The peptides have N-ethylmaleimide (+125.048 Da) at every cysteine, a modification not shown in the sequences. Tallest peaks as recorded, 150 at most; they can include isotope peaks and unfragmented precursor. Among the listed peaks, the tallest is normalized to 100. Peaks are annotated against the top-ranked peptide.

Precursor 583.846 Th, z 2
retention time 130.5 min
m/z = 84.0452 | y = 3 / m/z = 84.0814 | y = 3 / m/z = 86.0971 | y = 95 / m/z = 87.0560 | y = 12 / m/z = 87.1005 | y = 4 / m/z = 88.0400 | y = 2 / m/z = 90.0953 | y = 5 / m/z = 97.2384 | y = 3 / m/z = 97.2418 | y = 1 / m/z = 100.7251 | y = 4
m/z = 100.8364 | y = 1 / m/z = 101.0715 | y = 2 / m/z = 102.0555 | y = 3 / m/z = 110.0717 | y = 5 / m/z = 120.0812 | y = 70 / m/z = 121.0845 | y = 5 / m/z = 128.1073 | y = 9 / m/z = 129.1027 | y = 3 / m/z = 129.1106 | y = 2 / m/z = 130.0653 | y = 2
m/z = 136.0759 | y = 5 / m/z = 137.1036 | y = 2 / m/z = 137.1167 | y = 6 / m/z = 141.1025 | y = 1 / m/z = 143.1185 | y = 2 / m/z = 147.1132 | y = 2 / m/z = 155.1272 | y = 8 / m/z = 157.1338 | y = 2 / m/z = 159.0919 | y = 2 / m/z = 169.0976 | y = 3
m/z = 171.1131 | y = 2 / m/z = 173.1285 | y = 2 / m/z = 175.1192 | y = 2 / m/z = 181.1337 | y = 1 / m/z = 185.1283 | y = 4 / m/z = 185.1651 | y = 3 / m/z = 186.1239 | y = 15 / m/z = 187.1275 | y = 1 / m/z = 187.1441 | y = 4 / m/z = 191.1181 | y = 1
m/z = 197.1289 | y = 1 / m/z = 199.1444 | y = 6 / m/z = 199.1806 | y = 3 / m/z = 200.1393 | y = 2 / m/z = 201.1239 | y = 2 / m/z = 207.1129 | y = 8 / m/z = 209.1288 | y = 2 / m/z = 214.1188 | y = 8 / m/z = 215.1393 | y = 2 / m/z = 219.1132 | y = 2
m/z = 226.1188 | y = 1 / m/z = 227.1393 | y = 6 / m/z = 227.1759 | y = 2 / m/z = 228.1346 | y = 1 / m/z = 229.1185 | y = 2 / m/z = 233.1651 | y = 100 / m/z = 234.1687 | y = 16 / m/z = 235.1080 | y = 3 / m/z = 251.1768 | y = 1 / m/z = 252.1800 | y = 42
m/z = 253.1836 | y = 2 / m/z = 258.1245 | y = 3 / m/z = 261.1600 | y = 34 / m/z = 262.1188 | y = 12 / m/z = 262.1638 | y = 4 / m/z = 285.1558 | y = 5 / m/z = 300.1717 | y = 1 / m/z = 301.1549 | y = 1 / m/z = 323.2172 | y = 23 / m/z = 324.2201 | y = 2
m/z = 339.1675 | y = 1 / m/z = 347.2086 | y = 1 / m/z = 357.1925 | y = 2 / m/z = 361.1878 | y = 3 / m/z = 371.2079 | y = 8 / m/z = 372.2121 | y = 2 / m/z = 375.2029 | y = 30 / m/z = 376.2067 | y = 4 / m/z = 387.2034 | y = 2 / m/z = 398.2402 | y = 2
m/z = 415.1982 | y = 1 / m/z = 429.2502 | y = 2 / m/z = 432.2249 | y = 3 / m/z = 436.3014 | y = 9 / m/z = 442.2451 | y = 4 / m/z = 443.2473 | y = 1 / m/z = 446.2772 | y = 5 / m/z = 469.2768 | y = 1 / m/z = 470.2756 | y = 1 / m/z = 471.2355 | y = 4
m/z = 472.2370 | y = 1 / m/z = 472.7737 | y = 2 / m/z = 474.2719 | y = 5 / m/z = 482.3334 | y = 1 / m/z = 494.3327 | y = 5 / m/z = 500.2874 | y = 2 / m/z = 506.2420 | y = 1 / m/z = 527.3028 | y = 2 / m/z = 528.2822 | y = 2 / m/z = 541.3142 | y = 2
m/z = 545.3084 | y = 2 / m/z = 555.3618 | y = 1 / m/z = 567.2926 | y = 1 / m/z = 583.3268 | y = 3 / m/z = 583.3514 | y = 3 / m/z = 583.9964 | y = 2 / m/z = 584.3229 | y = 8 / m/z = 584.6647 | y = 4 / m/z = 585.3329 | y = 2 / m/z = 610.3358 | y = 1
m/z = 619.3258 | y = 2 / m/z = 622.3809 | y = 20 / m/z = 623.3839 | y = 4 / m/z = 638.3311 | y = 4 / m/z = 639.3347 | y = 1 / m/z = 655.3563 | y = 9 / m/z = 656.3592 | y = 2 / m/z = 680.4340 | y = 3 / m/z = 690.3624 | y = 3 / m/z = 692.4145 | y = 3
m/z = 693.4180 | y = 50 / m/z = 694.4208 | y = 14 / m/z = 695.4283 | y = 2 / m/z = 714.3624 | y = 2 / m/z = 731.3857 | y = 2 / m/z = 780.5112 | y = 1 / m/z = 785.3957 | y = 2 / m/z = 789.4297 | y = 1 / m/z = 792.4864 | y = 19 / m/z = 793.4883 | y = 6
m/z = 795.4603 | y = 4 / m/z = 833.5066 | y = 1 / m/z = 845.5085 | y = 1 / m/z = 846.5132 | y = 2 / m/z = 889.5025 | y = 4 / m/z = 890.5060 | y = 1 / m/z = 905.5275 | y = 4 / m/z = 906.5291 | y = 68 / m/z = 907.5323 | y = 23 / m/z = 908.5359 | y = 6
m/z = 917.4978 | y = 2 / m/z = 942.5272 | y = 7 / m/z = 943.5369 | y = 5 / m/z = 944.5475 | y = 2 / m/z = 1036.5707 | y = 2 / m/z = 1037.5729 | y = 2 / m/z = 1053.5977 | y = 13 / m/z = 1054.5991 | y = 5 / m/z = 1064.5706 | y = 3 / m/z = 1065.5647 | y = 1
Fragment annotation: 155.1272 is y(1) +K[Label:13C(6)15N(2)]; 252.1800 is y(2) +P; 323.2172 is y(3) +A; 436.3014 is y(4) +L; 622.3809 is y(5) +W; 693.4180 is y(6) +A; 347.2086 is y(6)^2; 792.4864 is y(7) +V; 906.5291 is y(8) +N; 1053.5977 is y(9) +F; 527.3028 is y(9)^2; 261.1600 is b(2) +LF; 375.2029 is b(3) +N; 474.2719 is b(4) +V; 545.3084 is b(5) +A; 731.3857 is b(6) +W; 137.1167 is y(1)-H2O; 234.1687 is y(2)-H2O; 889.5025 is y(8)-NH3; 1036.5707 is y(9)-NH3; 357.1925 is b(3)-H2O; 528.2822 is b(5)-NH3; 714.3624 is b(6)-NH3; 233.1651 is a(2); 446.2772 is a(4); 141.1025 is int. AP-CO; 143.1185 is int. VA-CO; 157.1338 is int. LA-CO; 169.0976 is int. AP; 171.1131 is int. VA; 185.1283 is int. LA; 186.1239 is int. NV-CO; 214.1188 is int. NV; 258.1245 is int. AW; 262.1188 is int. FN; 285.1558 is int. NVA; 300.1717 is int. WL; 361.1878 is int. FNV; 371.2079 is int. AWL; 432.2249 is int. FNVA; 442.2451 is int. AWLA; 470.2756 is int. VAWL; 471.2355 is int. NVAW; 86.0971 is immonium L/I; 87.0560 is immonium N; 120.0812 is immonium F; 159.0919 is immonium W; 87.1005 is immonium L/I isotope; 121.0845 is immonium F isotope; 187.1275 is int. NV-CO isotope; 253.1836 is y(2) isotope; 262.1638 is b(2) isotope; 324.2201 is y(3) isotope; 372.2121 is int. AWL isotope; 376.2067 is b(3) isotope; 443.2473 is int. AWLA isotope; 472.2370 is int. NVAW isotope; 623.3839 is y(5) isotope; 694.4208 is y(6) isotope; 695.4283 is y(6) 2nd isotope; 793.4883 is y(7) isotope; 890.5060 is y(8)-NH3 isotope; 907.5323 is y(8) isotope; 908.5359 is y(8) 2nd isotope; 1037.5729 is y(9)-NH3 isotope; 1054.5991 is y(9) isotope
What it could be:
1) LFNVAWLAPK[Label:13C(6)15N(2)] (99%)
Modified residues: a heavy SILAC label on K10
Chemical formula: C52[13C]6H87N11[15N]2O12
Calculated mass: 1165.6739 Da
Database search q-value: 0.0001
Organism: Drosophila melanogaster
Measured neutral mass: 1165.677 Da

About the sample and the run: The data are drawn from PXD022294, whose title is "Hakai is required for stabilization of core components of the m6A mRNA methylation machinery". Sample organism: Drosophila melanogaster. The digesting enzyme was trypsin. Fragmentation: HCD; instrument: Q Exactive Plus.